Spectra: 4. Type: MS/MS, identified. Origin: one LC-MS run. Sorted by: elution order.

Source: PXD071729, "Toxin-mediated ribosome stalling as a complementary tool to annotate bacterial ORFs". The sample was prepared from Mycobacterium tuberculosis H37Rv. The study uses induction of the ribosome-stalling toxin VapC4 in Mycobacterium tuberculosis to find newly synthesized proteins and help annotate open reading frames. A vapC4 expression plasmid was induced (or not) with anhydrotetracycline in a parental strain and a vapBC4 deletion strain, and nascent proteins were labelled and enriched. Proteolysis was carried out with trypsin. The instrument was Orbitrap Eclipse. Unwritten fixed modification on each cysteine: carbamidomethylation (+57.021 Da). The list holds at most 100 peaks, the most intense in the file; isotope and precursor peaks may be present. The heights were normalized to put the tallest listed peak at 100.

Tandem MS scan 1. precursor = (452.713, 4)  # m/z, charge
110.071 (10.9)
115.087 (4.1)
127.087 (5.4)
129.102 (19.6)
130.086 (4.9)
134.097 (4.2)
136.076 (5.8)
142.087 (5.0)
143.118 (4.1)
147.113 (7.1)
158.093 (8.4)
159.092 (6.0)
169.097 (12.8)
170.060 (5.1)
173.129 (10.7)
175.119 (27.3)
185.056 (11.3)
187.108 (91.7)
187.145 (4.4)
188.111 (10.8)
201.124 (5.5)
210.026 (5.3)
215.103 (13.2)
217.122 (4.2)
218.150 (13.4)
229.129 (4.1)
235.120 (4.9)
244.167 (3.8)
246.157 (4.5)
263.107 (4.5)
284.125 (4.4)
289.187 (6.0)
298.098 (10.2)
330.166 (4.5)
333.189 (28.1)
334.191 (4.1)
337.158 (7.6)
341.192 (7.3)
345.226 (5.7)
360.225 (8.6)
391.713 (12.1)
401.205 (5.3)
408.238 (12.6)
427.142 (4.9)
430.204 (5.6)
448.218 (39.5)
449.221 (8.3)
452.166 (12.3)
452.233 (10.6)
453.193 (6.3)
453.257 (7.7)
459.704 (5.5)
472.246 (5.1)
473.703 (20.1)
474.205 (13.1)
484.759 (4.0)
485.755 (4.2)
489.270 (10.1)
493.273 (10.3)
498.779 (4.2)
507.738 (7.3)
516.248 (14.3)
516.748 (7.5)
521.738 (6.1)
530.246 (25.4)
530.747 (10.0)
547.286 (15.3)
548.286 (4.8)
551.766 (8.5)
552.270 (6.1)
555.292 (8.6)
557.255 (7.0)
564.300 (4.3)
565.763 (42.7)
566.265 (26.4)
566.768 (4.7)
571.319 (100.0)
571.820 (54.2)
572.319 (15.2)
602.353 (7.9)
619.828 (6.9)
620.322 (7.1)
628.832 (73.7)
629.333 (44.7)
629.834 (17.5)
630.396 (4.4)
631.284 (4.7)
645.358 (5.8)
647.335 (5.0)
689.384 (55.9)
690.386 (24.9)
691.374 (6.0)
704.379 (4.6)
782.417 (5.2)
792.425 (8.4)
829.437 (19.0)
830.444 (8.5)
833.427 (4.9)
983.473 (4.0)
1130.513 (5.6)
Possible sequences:
- CHEHRPELAMVDSAR - near certain, 99%
PTMs: only the fixed ones
Bond coverage: 10 of 14
Organism: Mycobacterium tuberculosis
Marked peaks:
imm(H): 110.071
y1-17: 158.093
y1: 175.119
y2-17: 229.129
y2: 246.157
b2: 298.098
y3: 333.189
y3+i: 334.191
b3: 427.142
y4-18: 430.204
y4: 448.218
y4+i: 449.221
b7^2: 473.703
b7^2+i: 474.205
b8^2: 530.246
b8^2+i: 530.747
y5: 547.286
y5+i: 548.286
b9-17^2: 557.255
b9^2: 565.763
b9^2+i: 566.265
b9^2+2i: 566.768
b10^2: 631.284
b9: 1130.513
Another precursor seems to contribute: DVSLEAAAK/2 at m/z 452.24, with y1 147.113, b2 215.103, y2 218.150, y3 289.187, y4 360.225, y5 489.270, y6 602.353, y7 689.384

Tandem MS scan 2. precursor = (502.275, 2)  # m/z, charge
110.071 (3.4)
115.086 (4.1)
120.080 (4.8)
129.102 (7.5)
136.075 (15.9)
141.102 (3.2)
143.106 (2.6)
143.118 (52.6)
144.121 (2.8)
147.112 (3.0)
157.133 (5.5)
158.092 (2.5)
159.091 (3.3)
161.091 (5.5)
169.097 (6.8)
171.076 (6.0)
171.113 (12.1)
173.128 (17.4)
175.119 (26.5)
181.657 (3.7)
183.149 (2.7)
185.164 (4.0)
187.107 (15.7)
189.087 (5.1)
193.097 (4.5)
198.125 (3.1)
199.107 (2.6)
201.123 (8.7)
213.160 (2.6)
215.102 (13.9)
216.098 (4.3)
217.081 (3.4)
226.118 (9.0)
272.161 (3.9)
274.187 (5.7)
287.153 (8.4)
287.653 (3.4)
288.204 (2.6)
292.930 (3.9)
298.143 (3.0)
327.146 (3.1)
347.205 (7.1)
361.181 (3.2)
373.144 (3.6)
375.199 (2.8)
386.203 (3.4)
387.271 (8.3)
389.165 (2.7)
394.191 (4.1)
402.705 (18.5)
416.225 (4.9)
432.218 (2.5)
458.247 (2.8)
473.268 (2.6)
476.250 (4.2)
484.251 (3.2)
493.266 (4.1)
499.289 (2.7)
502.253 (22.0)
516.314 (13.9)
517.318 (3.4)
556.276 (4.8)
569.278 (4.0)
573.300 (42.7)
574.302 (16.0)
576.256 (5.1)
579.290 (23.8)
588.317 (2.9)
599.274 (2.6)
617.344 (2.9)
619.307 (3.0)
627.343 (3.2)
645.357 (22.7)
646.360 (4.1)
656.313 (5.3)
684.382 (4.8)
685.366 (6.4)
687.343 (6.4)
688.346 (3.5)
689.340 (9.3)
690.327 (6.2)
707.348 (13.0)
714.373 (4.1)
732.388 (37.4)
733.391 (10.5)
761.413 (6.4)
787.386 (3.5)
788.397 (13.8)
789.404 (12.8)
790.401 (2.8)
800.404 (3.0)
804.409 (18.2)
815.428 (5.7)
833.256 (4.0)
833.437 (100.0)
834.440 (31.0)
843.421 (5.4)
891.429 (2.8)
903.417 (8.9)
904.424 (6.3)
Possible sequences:
- AVTSEELVR - near certain, 99%
PTMs: none
Bond coverage: 7 of 8
Organism: Mycobacterium tuberculosis
Marked peaks:
a2: 143.118
a2+i: 144.121
y1-17: 158.092
b2: 171.113
y1: 175.119
b3: 272.161
y2: 274.187
y3: 387.271
y8-17^2: 458.247
precursor-18^2: 493.266
y4-17: 499.289
y4: 516.314
y4+i: 517.318
y5-18: 627.343
y5: 645.357
y5+i: 646.360
y6-18: 714.373
y6: 732.388
y6+i: 733.391
y7-18: 815.428
y7: 833.437
y7+i: 834.440
Another precursor seems to contribute: LSPQFAGER/2 at m/z 502.76, with b2 201.123, y3 361.181, y4 432.218, b5 573.300, y5 579.290, y6 707.348, y8 891.429

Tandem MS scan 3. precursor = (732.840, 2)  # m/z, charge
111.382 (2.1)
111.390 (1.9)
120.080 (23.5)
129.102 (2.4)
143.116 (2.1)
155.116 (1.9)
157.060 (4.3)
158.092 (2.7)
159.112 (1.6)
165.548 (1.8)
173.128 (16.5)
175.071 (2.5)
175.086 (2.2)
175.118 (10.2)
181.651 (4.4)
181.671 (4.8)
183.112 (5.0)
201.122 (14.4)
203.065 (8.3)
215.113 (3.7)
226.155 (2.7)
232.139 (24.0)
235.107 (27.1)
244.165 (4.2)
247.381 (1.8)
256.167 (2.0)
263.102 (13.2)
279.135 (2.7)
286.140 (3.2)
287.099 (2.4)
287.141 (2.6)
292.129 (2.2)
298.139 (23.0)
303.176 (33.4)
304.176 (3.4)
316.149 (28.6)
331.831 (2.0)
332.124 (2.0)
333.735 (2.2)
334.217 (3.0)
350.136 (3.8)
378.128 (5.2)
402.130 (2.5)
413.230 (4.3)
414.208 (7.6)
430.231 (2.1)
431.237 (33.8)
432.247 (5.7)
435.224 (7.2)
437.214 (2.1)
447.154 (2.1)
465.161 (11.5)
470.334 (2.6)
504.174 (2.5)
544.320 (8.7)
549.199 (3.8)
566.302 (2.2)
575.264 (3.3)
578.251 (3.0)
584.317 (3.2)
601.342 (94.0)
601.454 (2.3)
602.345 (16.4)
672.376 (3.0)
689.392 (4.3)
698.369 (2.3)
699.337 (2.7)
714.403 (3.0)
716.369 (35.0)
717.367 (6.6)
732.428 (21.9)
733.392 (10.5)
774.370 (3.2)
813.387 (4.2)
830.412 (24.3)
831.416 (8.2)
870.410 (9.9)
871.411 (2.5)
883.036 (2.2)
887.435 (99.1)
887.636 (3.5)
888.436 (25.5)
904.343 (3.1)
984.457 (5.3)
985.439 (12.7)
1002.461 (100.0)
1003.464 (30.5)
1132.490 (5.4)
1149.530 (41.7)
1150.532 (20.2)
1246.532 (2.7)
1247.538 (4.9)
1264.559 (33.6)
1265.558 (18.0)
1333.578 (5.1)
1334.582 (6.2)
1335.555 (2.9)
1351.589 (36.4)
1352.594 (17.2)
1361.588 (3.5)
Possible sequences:
- ISDFDGNDGLQAGR - near certain, 99%
PTMs: none
Bond coverage: 13 of 13
Organism: Mycobacterium tuberculosis
Marked peaks:
imm(F): 120.080
y1-17: 158.092
a2: 173.128
int(SD-28): 175.071
y1: 175.118
b2-18: 183.112
b2: 201.122
int(SD): 203.065
y2-17: 215.113
y2: 232.139
int(DF-28): 235.107
int(DF): 263.102
int(DGL): 286.140
int(DGN): 287.099
b3-18: 298.139
y3: 303.176
y3+i: 304.176
b3: 316.149
int(SDF-18): 332.124
int(SDF): 350.136
int(DFD): 378.128
y4-17: 414.208
y4: 431.237
int(SDFD): 465.161
y5: 544.320
y11^2: 575.264
b5: 578.251
y6-17: 584.317
y6: 601.342
y6+i: 602.345
y7-18: 698.369
y7-17: 699.337
y7: 716.369
y7+i: 717.367
y8-17: 813.387
y8: 830.412
y8+i: 831.416
y9-17: 870.410
y9-17+i: 871.411
y9: 887.435
y9+i: 888.436
b9-17: 904.343
y10-18: 984.457
y10-17: 985.439
y10: 1002.461
y10+i: 1003.464
y11-17: 1132.490
y11: 1149.530
y11+i: 1150.532
y12-18: 1246.532
y12-17: 1247.538
y12: 1264.559
y12+i: 1265.558
y13-18: 1333.578
y13-18+i: 1334.582
y13: 1351.589
y13+i: 1352.594

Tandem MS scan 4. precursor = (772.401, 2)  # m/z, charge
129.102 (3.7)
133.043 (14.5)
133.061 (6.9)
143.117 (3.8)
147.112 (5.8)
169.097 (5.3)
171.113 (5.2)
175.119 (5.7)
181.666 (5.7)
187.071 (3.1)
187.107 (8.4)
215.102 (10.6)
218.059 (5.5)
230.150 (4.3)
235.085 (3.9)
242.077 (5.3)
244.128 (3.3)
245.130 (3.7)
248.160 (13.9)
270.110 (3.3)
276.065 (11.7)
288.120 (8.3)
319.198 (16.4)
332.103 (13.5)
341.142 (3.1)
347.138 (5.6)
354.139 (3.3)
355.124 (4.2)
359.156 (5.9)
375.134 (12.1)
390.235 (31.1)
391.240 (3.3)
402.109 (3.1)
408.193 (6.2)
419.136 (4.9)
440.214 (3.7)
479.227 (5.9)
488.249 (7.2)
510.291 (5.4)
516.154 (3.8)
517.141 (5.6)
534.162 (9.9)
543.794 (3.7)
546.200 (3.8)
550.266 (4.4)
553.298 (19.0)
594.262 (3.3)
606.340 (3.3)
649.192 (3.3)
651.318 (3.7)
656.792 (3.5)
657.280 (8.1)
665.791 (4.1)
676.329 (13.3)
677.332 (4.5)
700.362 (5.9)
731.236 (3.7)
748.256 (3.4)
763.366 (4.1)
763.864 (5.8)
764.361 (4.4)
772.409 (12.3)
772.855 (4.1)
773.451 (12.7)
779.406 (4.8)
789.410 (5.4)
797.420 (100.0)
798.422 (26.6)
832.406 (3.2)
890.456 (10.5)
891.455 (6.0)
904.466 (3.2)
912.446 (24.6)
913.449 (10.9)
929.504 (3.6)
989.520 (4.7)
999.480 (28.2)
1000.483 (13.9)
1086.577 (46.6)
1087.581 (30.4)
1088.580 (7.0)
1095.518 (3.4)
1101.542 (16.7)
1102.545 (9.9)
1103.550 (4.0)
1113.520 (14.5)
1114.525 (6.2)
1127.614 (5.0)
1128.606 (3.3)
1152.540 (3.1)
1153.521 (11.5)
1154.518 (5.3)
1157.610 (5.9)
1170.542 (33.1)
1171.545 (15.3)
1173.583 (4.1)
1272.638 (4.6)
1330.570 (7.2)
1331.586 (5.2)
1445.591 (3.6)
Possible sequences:
- VATDAPVTLSTPTDR - near certain, 99%
PTMs: none
Bond coverage: 10 of 14
Organism: Mycobacterium tuberculosis
Marked peaks:
a2: 143.117
b2: 171.113
y1: 175.119
b5-18: 440.214
y4: 488.249
y10^2: 543.794
y6: 676.329
y6+i: 677.332
y7: 789.410
y8: 890.456
y8+i: 891.455
y9: 989.520
y10: 1086.577
y10+i: 1087.581
y10+2i: 1088.580
y11: 1157.610
y12: 1272.638
Another precursor seems to contribute: VDCGNSDPFYAATK/2 at m/z 772.84, with y1 147.112, b2 215.102, y2 248.160, y3 319.198, b3 375.134, y4 390.235, b5 546.200, y5 553.298, y6 700.362, b7 748.256, y7 797.420, y8 912.446, y9 999.480, y10 1113.520, y11 1170.542, y12 1330.570, y13 1445.591